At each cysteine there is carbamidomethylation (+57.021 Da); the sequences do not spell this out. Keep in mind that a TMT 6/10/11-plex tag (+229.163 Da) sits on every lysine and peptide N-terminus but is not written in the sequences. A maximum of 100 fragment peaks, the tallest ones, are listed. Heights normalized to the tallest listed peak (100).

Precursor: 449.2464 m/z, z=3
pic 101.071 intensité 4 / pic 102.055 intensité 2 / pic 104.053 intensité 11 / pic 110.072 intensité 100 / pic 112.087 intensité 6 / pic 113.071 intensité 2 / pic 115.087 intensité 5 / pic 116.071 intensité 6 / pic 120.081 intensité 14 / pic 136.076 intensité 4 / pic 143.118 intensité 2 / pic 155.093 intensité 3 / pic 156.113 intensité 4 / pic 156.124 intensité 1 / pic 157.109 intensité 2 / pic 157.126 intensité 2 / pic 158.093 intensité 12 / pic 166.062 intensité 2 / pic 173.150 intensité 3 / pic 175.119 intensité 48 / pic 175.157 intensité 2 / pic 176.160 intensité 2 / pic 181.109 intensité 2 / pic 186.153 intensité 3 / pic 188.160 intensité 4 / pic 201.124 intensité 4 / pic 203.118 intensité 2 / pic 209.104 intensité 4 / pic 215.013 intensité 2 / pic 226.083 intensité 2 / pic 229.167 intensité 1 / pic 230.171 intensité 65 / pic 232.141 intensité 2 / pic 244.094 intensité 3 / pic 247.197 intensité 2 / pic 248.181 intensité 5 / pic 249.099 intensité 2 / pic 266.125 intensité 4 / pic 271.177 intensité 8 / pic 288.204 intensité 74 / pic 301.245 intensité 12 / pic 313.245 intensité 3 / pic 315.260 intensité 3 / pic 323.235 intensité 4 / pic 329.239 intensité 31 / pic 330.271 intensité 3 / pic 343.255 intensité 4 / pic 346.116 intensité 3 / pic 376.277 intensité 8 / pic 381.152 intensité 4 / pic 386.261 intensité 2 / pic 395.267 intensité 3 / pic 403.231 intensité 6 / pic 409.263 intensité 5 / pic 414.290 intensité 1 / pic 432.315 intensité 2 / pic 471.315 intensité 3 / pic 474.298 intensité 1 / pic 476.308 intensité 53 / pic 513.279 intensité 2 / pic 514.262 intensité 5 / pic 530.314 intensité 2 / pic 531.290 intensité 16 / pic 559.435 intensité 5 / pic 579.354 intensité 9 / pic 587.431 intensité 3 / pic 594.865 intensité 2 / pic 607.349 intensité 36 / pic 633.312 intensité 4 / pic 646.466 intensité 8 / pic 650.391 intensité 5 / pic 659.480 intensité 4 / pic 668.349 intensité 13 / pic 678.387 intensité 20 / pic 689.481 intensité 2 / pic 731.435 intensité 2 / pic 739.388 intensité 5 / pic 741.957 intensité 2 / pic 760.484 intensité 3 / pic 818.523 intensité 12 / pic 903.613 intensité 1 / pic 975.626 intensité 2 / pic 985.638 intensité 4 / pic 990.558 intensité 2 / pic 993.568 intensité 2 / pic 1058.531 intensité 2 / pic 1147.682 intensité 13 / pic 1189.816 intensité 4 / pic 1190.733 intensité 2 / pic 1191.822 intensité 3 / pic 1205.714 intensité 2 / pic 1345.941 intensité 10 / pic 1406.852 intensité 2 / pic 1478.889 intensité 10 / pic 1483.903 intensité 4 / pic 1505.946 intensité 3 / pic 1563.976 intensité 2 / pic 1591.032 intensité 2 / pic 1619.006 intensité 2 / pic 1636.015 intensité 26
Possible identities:
  VFMAHQDLR: confident, 99%
Chemical formula: C57[13C]4H97N16[15N]O15S; Mass error: -0.1 ppm; Backbone bonds with an ion: 8 of 8; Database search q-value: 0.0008; Precursor neutral mass: 1344.717 Da; Order taken from the database: none
Fragment assignments:
- immonium Q, 101.071
- immonium M, 104.053
- immonium H, 110.072
- immonium R-NH3, 112.087
- immonium F, 120.081
- y1-H2O, 157.109
- y1-NH3, 158.093
- y1, 175.119
- int AH-CO, 181.109
- int AH, 209.104
- cleaved tag, 230.171
- int QD, 244.094
- int HQ, 266.125
- y2-NH3, 271.177
- y2, 288.204
- a1, 301.245
- b1, 329.239
- int HQD, 381.152
- y3, 403.231
- b2, 476.308
- y4-H2O, 513.279
- y4-NH3, 514.262
- y4, 531.290
- a3, 579.354
- b3, 607.349
- a4, 650.391
- y5, 668.349
- b4, 678.387
- y6, 739.388
- b7, 1058.531

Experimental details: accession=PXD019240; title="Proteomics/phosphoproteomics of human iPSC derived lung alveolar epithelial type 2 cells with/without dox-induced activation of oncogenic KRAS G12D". Source species: Homo sapiens. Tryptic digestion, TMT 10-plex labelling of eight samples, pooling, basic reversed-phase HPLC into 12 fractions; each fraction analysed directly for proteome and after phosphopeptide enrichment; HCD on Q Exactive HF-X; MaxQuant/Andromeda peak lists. Digested with trypsin. Acquisition instrument: Q Exactive HF-X. These are deconvoluted peaks, so an ion of higher charge, the precursor included, can appear at its 1+ m/z.